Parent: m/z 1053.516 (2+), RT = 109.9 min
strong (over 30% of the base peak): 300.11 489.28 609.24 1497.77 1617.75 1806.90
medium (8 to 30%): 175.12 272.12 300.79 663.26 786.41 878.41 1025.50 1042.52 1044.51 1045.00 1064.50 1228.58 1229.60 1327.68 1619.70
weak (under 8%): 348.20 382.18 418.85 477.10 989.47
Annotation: y1 +R (175.12) | y4 +QVS (489.28) | y9 (1042.52) | y11 +VW (1327.68) | y13 +AV (1497.77) | y16 +PPD (1806.90) | b2 +C[Pyro-carbamidomethyl]R (300.11) | b5 +PPD (609.24) | b8 +AVV (878.41) | b9 +W (1064.50) | b14 (1617.75) | y9-NH3 (1025.50) | b6-NH3 (663.26) | a2 (272.12) | precursor-H2O++ (1044.51) | precursor-NH3++ (1045.00)
Putative IDs: {"C[Pyro-carbamidomethyl]RPPDAVVWPQNVDQVSR": "40%"}
Neutral mass: 2105.017 Da

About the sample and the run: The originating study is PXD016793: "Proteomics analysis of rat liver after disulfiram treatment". The sample analysed here came from Rattus norvegicus. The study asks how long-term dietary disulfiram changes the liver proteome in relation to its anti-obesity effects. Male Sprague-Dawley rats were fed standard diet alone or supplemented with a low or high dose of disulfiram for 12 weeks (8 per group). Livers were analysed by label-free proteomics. The sample: strain: Sprague-Dawley; material: liver; treatment: none (standard diet alone); dose: 0 mg/kg body weight; medium: standard diet; time: 12 weeks. The peptides come from proteins digested with trypsin. Fragmentation: HCD; instrument: Q Exactive.